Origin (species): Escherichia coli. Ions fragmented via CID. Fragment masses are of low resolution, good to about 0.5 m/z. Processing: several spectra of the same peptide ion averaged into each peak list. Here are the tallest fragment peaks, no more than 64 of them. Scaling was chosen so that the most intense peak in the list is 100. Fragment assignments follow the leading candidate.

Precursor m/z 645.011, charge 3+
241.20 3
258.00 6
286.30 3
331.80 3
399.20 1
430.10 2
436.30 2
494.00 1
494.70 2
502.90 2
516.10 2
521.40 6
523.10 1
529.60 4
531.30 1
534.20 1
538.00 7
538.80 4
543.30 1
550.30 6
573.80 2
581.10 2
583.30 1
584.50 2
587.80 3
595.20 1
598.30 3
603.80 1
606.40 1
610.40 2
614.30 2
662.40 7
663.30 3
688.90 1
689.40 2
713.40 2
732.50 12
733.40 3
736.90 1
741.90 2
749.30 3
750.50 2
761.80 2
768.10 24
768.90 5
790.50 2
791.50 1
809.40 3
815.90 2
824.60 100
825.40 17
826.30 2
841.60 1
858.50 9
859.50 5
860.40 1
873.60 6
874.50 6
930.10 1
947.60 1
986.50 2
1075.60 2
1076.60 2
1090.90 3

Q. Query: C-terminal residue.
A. Arginine, i.e. R.

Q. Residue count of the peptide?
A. Residue count: 17.

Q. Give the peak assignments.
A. 662.40: y5; 331.80: y5(2+); 858.50: y7; 732.50: y13(2+); 768.10: y14(2+); 824.60: y15(2+); 286.30: b2; 502.90: b9(2+); 1075.60: b10; 663.30: y5 13C; 859.50: y7 13C

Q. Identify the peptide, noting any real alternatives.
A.
  WVLASRPHGAPVPENFR	near certain, 99%

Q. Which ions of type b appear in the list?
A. b2, b9 and b10.

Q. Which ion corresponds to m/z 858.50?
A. m/z 858.50, ion y7, the last 7 residues (PVPENFR), charge 1+.

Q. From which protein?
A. NADPH-dependent curcumin reductase (curA, P76113), residues 11 to 27.

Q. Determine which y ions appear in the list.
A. y5, y7, y13, y14 and y15.